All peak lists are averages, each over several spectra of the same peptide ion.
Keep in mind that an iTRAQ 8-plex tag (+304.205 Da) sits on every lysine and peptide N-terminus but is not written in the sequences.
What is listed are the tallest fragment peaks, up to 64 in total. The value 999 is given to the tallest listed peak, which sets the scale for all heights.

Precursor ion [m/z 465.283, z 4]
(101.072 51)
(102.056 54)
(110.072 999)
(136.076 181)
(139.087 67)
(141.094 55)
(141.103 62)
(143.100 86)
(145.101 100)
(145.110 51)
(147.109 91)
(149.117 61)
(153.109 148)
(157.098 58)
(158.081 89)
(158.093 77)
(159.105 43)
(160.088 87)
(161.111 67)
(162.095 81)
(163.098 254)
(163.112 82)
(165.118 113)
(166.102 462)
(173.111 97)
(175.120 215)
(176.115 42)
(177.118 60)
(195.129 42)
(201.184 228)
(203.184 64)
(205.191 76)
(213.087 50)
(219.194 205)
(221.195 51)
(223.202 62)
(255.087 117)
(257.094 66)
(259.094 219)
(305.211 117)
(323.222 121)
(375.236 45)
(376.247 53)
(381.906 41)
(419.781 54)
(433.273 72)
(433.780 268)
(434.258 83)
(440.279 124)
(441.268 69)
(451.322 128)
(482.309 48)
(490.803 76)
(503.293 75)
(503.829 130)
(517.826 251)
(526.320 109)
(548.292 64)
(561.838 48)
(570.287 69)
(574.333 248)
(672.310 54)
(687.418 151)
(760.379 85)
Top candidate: EKPAHLAQSIR
Assignment confidence: 99%
Calculated mass: 1857.1046 Da
Bonds covered: 9 of 10
Protein: Putative glucose-6-phosphate 1-epimerase (yeaD, P39173)
Protein's organism: Escherichia coli
Fragment matches:
175.120 y1
375.236 y3
503.293 y4
574.333 y5
687.418 y6
434.258 b1
433.780 b2++
482.309 b3++
517.826 b4++
158.093 y1-NH3
101.072 immonium Q
102.056 immonium E
110.072 immonium H
305.211 whole tag

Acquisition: The sample originates from Escherichia coli. The spectra were recorded with HCD fragmentation.